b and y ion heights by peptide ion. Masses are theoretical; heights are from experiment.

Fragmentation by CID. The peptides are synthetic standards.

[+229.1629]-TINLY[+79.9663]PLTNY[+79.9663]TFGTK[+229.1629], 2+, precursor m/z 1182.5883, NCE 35
  <376.276, 0.080> = y1+
  <444.302, 0.120> = b2+
  <477.323, 0.020> = y2+
  <534.345, 0.080> = y3+
  <558.345, 0.190> = b3+
  <620.794, 0.010> = y8++
  <671.429, 0.210> = b4+
  <681.413, 0.060> = y4+
  <782.461, 0.070> = y5+
  <903.920, 0.020> = y12++
  <914.459, 0.630> = b5+
  <960.941, 0.050> = y13++
  <1011.511, 0.030> = b6+
  <1017.483, 0.030> = y14++
  <1025.491, 0.080> = y6+
  <1124.595, 1.000> = b7+
  <1139.534, 0.150> = y7+
  <1225.643, 0.020> = b8+
  <1240.581, 0.080> = y8+
  <1339.686, 0.050> = b9+
  <1353.665, 0.070> = y9+
  <1450.718, 0.610> = y10+
  <1582.716, 0.030> = b10+
  <1683.763, 0.010> = b11+
  <1693.748, 0.070> = y11+
  <1806.832, 0.070> = y12+
  <1830.832, 0.020> = b12+
  <1887.853, 0.010> = b13+
  <1920.875, 0.080> = y13+
  <1988.901, 0.020> = b14+

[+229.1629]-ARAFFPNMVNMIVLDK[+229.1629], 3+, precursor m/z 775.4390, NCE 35
  <376.276, 0.390> = y1+
  <411.745, 0.010> = b5++
  <457.308, 0.010> = b2+
  <491.303, 0.250> = y2+
  <517.293, 0.070> = b7++
  <528.346, 0.030> = b3+
  <531.315, 0.010> = y7++
  <582.813, 0.150> = b8++
  <604.387, 0.470> = y3+
  <632.347, 0.370> = b9++
  <675.414, 0.080> = b4+
  <689.369, 1.000> = b10++
  <703.455, 0.700> = y4+
  <751.917, 0.030> = y11++
  <754.889, 0.970> = b11++
  <811.431, 0.890> = b12++
  <816.539, 0.240> = y5+
  <822.482, 0.080> = b5+
  <825.451, 0.020> = y12++
  <860.965, 0.770> = b13++
  <917.507, 0.270> = b14++
  <919.535, 0.010> = b6+
  <934.504, 0.010> = y14++
  <947.580, 0.100> = y6+
  <975.021, 0.290> = b15++
  <1033.578, 0.040> = b7+
  <1061.623, 0.160> = y7+
  <1160.691, 0.020> = y8+
  <1164.619, 0.030> = b8+
  <1263.687, 0.050> = b9+
  <1377.730, 0.030> = b10+
  <1508.770, 0.020> = b11+

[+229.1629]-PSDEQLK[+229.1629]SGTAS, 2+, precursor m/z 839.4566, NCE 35
  <414.255, 0.060> = b2+
  <529.282, 1.000> = b3+
  <628.866, 0.610> = b7++
  <658.325, 0.260> = b4+
  <672.382, 0.290> = b8++
  <700.893, 0.270> = b9++
  <751.417, 0.760> = b10++
  <779.446, 0.260> = y6+
  <786.383, 0.700> = b5+
  <892.530, 0.110> = y7+
  <899.467, 0.130> = b6+
  <1020.589, 0.130> = y8+
  <1149.631, 0.650> = y9+
  <1256.725, 0.020> = b7+
  <1264.658, 0.050> = y10+
  <1343.757, 0.020> = b8+
  <1351.690, 0.030> = y11+
  <1501.826, 0.010> = b10+

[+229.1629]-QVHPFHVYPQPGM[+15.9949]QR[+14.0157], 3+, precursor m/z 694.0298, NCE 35
  <297.682, 0.010> = b3++
  <346.208, 0.010> = b4++
  <358.229, 0.020> = b1+
  <419.742, 0.050> = b5++
  <422.211, 0.060> = y7++
  <457.297, 0.040> = b2+
  <488.272, 0.300> = b6++
  <503.742, 0.040> = y8++
  <521.250, 0.010> = y4+
  <537.806, 0.720> = b7++
  <594.356, 0.240> = b3+
  <618.303, 0.130> = y5+
  <619.338, 1.000> = b8++
  <621.806, 0.140> = y10++
  <667.864, 0.100> = b9++
  <731.893, 0.050> = b10++
  <743.867, 0.090> = y12++
  <746.361, 0.020> = y6+
  <780.420, 0.090> = b11++
  <812.396, 0.010> = y13++
  <838.477, 0.160> = b5+
  <843.414, 0.570> = y7+
  <861.930, 0.010> = y14++
  <882.448, 0.020> = b13++
  <946.477, 0.040> = b14++
  <975.536, 0.020> = b6+
  <1006.477, 0.240> = y8+
  <1074.605, 0.030> = b7+
  <1105.546, 0.070> = y9+
  <1237.668, 0.030> = b8+
  <1242.605, 0.010> = y10+

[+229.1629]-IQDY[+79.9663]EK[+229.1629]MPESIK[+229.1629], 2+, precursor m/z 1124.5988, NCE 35
  <343.254, 0.050> = b1+
  <376.276, 0.230> = y1+
  <471.313, 0.090> = b2+
  <489.360, 0.110> = y2+
  <576.392, 0.310> = y3+
  <586.340, 0.550> = b3+
  <645.896, 0.070> = y7++
  <658.339, 0.020> = b6++
  <705.434, 0.030> = y4+
  <710.418, 0.020> = y8++
  <723.859, 0.060> = b7++
  <802.487, 1.000> = y5+
  <829.369, 0.060> = b4+
  <831.933, 0.310> = y9++
  <836.907, 0.100> = b9++
  <880.423, 0.040> = b10++
  <889.446, 0.040> = y10++
  <933.528, 0.250> = y6+
  <936.965, 0.070> = b11++
  <958.412, 0.220> = b5+
  <1290.786, 0.270> = y7+
  <1315.670, 0.210> = b6+
  <1419.828, 0.120> = y8+
  <1446.710, 0.660> = b7+
  <1543.763, 0.010> = b8+
  <1662.858, 0.280> = y9+
  <1672.806, 0.210> = b9+
  <1759.838, 0.030> = b10+
  <1777.885, 0.040> = y10+
  <1872.922, 0.100> = b11+

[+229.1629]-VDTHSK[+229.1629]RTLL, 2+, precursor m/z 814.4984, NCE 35
  <329.239, 0.060> = b1+
  <346.234, 0.010> = y3+
  <444.266, 0.520> = b2+
  <473.816, 0.020> = y6++
  <502.335, 0.040> = y4+
  <542.345, 0.050> = y7++
  <545.313, 0.060> = b3+
  <563.835, 0.030> = b6++
  <592.869, 1.000> = y8++
  <641.885, 0.240> = b7++
  <650.383, 0.170> = y9++
  <682.372, 0.100> = b4+
  <692.409, 0.090> = b8++
  <748.951, 0.650> = b9++
  <769.404, 0.040> = b5+
  <859.593, 0.070> = y5+
  <946.625, 0.130> = y6+
  <1083.684, 0.100> = y7+
  <1126.662, 0.020> = b6+
  <1184.731, 0.500> = y8+
  <1282.763, 0.040> = b7+
  <1299.758, 0.140> = y9+

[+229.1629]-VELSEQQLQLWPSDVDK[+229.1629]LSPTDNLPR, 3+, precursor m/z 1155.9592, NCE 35
  <329.239, 0.030> = b1+
  <385.256, 0.050> = y3+
  <458.281, 0.210> = b2+
  <499.299, 0.730> = y4+
  <571.365, 0.210> = b3+
  <614.326, 0.030> = y5+
  <658.397, 0.180> = b4+
  <685.404, 0.910> = y10++
  <715.373, 0.020> = y6+
  <742.917, 0.050> = y11++
  <787.440, 0.280> = b5+
  <812.426, 0.280> = y7+
  <849.965, 0.050> = y13++
  <893.481, 0.050> = y14++
  <899.458, 0.330> = y8+
  <915.498, 0.240> = b6+
  <1012.542, 0.120> = y9+
  <1035.047, 0.300> = y16++
  <1043.557, 0.420> = b7+
  <1091.589, 0.160> = y17++
  <1156.641, 0.060> = b8+
  <1212.160, 0.110> = y19++
  <1227.668, 0.130> = b17++
  <1276.190, 0.040> = y20++
  <1284.700, 0.630> = b9+
  <1327.726, 0.160> = b19++
  <1340.219, 0.110> = y21++
  <1369.800, 0.180> = y10+
  <1376.252, 0.010> = b20++
  <1397.784, 0.530> = b10+
  <1404.740, 0.050> = y22++
  <1426.776, 0.040> = b21++
  <1448.256, 0.190> = y23++
  <1484.289, 1.000> = b22++
  <1484.827, 0.240> = y11+
  <1504.798, 0.170> = y24++
  <1541.311, 0.070> = b23++
  <1569.319, 0.180> = y25++
  <1583.863, 0.600> = b11+
  <1597.853, 0.100> = b24++
  <1646.379, 0.120> = b25++
  <1698.922, 0.040> = y13+
  <1767.948, 0.010> = b13+
  <1785.954, 0.050> = y14+
  <1882.975, 0.590> = b14+
  <1982.043, 0.010> = b15+

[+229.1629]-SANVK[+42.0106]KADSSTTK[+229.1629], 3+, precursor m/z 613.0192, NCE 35
  <376.276, 0.190> = y1+
  <386.232, 0.010> = b5++
  <450.279, 0.130> = b6++
  <477.323, 0.370> = y2+
  <485.798, 0.160> = b7++
  <502.282, 0.010> = b3+
  <533.801, 0.010> = y8++
  <543.311, 0.290> = b8++
  <578.371, 0.290> = y3+
  <586.827, 0.240> = b9++
  <601.351, 1.000> = b4+
  <630.343, 0.130> = b10++
  <665.403, 0.180> = y4+
  <680.867, 0.130> = b11++
  <731.391, 0.100> = b12++
  <752.435, 0.230> = y5+
  <867.462, 0.130> = y6+
  <899.551, 0.010> = b6+
  <938.499, 0.080> = y7+

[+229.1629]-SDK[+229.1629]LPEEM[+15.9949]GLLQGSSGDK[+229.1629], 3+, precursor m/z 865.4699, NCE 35
  <376.276, 0.090> = y1+
  <395.247, 0.010> = b3++
  <432.229, 0.040> = b2+
  <451.789, 0.030> = b4++
  <491.303, 0.010> = y2+
  <548.324, 0.040> = y3+
  <564.837, 0.050> = b6++
  <629.358, 0.040> = b7++
  <635.356, 0.050> = y4+
  <702.876, 0.010> = b8++
  <722.388, 0.050> = y5+
  <731.387, 0.050> = b9++
  <779.410, 0.180> = y6+
  <787.929, 0.150> = b10++
  <789.487, 0.050> = b3+
  <798.393, 0.010> = y13++
  <844.471, 1.000> = b11++
  <846.919, 0.030> = y14++
  <902.571, 0.040> = b4+
  <903.461, 0.020> = y15++
  <907.468, 0.060> = y7+
  <908.500, 0.140> = b12++
  <937.011, 0.030> = b13++
  <980.527, 0.020> = b14++
  <1020.552, 0.080> = y8+
  <1082.090, 0.030> = y16++
  <1110.067, 0.070> = b17++
  <1128.667, 0.010> = b6+
  <1190.658, 0.020> = y10+
  <1257.709, 0.010> = b7+

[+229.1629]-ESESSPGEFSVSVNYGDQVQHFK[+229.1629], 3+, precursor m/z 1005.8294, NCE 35
  <330.705, 0.083> = y3++
  <359.213, 0.167> = b1+
  <376.276, 1.000> = y1+
  <444.269, 0.083> = y5++
  <446.245, 0.250> = b2+
  <508.298, 0.167> = y6++
  <523.344, 0.667> = y2+
  <575.287, 0.250> = b3+
  <594.322, 0.167> = y8++
  <660.403, 0.833> = y3+
  <662.319, 0.333> = b4+
  <732.875, 0.500> = y10++
  <749.352, 1.000> = b5+
  <782.409, 0.167> = y11++
  <788.462, 0.667> = y4+
  <825.925, 0.750> = y12++
  <846.404, 0.250> = b6+
  <875.460, 0.417> = y13++
  <887.530, 0.417> = y5+
  <903.426, 0.250> = b7+
  <992.510, 0.250> = y15++
  <1015.589, 0.083> = y6+
  <1032.468, 0.750> = b8+
  <1057.031, 0.167> = y16++
  <1130.616, 0.333> = y7+
  <1134.068, 0.417> = y18++
  <1177.584, 0.083> = y19++
  <1179.537, 0.500> = b9+
  <1187.637, 0.750> = y8+
  <1221.100, 0.167> = y20++
  <1247.072, 0.250> = b21++
  <1266.569, 0.250> = b10+
  <1320.606, 0.500> = b22++
  <1329.138, 0.083> = y22++
  <1350.700, 0.417> = y9+
  <1365.637, 0.500> = b11+
  <1452.669, 0.167> = b12+
  <1464.743, 0.667> = y10+
  <1551.738, 0.167> = b13+
  <1563.812, 0.083> = y11+
  <1650.844, 0.250> = y12+
  <1665.781, 0.167> = b14+